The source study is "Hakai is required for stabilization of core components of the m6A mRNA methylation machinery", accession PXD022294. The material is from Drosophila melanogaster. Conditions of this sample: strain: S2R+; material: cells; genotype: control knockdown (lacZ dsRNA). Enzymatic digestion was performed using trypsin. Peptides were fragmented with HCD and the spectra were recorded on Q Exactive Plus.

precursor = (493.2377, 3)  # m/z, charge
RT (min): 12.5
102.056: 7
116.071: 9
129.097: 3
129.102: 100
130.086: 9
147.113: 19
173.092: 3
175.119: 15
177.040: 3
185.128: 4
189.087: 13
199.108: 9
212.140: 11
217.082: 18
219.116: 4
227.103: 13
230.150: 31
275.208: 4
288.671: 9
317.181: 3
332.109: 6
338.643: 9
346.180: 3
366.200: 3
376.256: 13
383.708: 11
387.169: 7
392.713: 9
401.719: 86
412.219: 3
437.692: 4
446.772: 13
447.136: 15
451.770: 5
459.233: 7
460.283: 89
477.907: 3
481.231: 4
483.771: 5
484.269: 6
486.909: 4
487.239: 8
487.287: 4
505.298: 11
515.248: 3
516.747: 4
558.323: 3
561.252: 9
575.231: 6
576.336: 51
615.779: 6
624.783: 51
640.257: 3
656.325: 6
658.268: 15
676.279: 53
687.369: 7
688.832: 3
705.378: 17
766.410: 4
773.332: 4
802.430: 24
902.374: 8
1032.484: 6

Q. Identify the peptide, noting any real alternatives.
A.
* TKSEDDPEAETKK (99%)

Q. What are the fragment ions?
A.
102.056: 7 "E immonium"
116.071: 9 "?"
129.097: 3 "?"
129.102: 100 "y1-H2O"
130.086: 9 "y1-NH3"
147.113: 19 "y1"
173.092: 3 "?"
175.119: 15 "?"
177.040: 3 "?"
185.128: 4 "?"
189.087: 13 "int SE-CO"
199.108: 9 "int PE-CO"
212.140: 11 "b2-H2O"
217.082: 18 "int SE"
219.116: 4 "?"
227.103: 13 "int PE"
230.150: 31 "b2"
275.208: 4 "y2"
288.671: 9 "y5 2+"
317.181: 3 "b3"
332.109: 6 "int SED"
338.643: 9 "b6 2+"
346.180: 3 "?"
366.200: 3 "?"
376.256: 13 "y3"
383.708: 11 "?"
387.169: 7 "b7 2+"
392.713: 9 "y7-H2O 2+"
401.719: 86 "y7 2+"
412.219: 3 "?"
437.692: 4 "?"
446.772: 13 "?"
447.136: 15 "int SEDD"
451.770: 5 "?"
459.233: 7 "y8 2+"
460.283: 89 "?"
477.907: 3 "?"
481.231: 4 "?"
483.771: 5 "?"
484.269: 6 "?"
486.909: 4 "?"
487.239: 8 "parent-H2O 3+"
487.287: 4 "y4-H2O"
505.298: 11 "y4"
515.248: 3 "?"
516.747: 4 "y9 2+"
558.323: 3 "y5-H2O"
561.252: 9 "b5"
575.231: 6 "?"
576.336: 51 "y5"
615.779: 6 "y11-H2O 2+"
624.783: 51 "y11 2+"
640.257: 3 "?"
656.325: 6 "int PEAETK"
658.268: 15 "b6-H2O"
676.279: 53 "b6"
687.369: 7 "y6-H2O"
688.832: 3 "y12 2+"
705.378: 17 "y6"
766.410: 4 "?"
773.332: 4 "b7"
802.430: 24 "y7"
902.374: 8 "b8"
1032.484: 6 "y9"

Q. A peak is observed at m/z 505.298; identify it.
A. The ion at m/z 505.298 is y4, corresponding to the last 4 residues (ETKK), charge 1+.